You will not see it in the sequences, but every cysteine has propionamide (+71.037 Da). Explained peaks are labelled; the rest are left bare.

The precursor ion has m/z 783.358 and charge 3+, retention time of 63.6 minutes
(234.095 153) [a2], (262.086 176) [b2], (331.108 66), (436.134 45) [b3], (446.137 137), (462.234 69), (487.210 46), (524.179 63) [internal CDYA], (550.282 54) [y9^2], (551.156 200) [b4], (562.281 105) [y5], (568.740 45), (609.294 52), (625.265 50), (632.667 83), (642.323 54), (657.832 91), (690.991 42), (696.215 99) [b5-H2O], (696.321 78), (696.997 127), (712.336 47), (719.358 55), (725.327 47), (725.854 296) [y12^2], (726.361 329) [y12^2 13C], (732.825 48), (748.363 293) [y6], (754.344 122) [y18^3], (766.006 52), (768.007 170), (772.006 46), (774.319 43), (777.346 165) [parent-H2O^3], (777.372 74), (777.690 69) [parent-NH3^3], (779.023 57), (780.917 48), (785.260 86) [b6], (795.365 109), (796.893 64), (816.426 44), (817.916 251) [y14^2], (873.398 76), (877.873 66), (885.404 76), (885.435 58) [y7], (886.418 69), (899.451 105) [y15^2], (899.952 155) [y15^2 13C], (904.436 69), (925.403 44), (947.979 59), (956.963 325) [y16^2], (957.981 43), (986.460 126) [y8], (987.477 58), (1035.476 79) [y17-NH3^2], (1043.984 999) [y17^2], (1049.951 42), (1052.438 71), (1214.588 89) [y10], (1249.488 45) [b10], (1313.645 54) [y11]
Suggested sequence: SCCDYALHVDITHWNDSVK 0.99
Mods: only the fixed ones
Chemical formula: C101H150N28O33S2
Calculated monoisotopic mass: 2347.0362 Da
Explained intensity: 64%
Bond coverage: 14 of 18
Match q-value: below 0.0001
Organism: Homo sapiens
Precursor neutral mass: 2347.052 Da
Residues whose order the peaks leave open: N15-K19

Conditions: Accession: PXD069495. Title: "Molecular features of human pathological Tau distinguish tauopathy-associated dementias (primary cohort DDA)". The sample derives from Homo sapiens. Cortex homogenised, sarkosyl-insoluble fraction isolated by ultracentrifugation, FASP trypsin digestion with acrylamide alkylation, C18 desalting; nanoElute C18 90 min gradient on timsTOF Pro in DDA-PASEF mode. Sample details: material: cerebral cortex; clinical group: chronic traumatic encephalopathy; extract: sarkosyl-insoluble fraction. Digestion protease: trypsin. Run on timsTOF Pro.